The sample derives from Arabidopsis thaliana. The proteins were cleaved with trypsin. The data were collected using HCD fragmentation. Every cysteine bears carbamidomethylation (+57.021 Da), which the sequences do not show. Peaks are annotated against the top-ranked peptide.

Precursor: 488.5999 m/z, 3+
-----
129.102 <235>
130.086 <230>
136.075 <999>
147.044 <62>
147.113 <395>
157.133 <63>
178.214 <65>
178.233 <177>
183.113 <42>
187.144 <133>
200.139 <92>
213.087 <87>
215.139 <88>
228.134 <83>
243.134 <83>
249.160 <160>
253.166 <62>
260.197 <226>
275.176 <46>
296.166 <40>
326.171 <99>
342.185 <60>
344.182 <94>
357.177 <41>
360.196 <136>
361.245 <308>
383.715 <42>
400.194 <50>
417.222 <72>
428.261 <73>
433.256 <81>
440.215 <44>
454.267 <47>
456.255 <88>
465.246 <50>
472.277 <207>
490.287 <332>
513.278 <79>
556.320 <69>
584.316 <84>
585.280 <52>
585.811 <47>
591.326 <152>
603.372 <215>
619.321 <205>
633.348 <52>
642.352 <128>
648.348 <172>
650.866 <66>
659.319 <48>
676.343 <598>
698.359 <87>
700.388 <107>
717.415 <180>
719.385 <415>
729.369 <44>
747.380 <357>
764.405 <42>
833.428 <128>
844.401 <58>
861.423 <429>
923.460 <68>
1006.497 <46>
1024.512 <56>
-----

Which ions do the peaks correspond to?
| m/z | ion |
|---|---|
| 147.113 | y1 |
| 260.197 | y2 |
| 361.245 | y3 |
| 603.372 | y5 |
| 717.415 | y6 |
| 650.866 | y12^2 |
| 433.256 | b3 |
| 619.321 | b5 |
| 676.343 | b6 |
| 747.380 | b7 |
| 861.423 | b8 |
| 129.102 | y1-H2O |
| 130.086 | y1-NH3 |
| 472.277 | y4-H2O |
| 700.388 | y6-NH3 |
| 585.811 | y11-NH3^2 |
| 642.352 | y12-NH3^2 |
| 659.319 | b6-NH3 |
| 729.369 | b7-H2O |
| 844.401 | b8-NH3 |
| 249.160 | a2 |
| 591.326 | a5 |
| 648.348 | a6 |
| 719.385 | a7 |
| 833.428 | a8 |
| 187.144 | internal TL-CO |
| 200.139 | internal NL-CO |
| 215.139 | internal TL |
| 228.134 | internal NL |
| 243.134 | internal LE |
| 326.171 | internal LET-H2O |
| 344.182 | internal LET |
| 357.177 | internal NLE |
| 400.194 | internal RGEG |
| 456.255 | internal LRGE |
| 136.075 | immonium Y |

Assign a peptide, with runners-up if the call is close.
1. YLRGEGANLETLK (99%)

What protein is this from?
Uncharacterized protein F13M14.19 (F13M14.19, Q9CAF0), residues 45 to 57 (not unique: other genes encoding it, 1).